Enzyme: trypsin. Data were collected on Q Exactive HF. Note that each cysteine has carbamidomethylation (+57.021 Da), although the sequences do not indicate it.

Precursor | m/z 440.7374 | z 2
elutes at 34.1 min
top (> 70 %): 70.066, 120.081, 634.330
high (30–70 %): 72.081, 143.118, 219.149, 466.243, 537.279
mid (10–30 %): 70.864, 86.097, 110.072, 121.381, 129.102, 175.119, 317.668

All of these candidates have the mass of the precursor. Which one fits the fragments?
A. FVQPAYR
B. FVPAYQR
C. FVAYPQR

B = FVPAYQR. b and y ions matched in the spectrum: 3 for A, 5 for B and 3 for C.

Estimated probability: 99%
Peak annotations:
immonium P	70.066
immonium V	72.081
immonium F	120.081
y1	175.119
a2	219.149
y5 2+	317.668
y3	466.243
y4	537.279
y5	634.330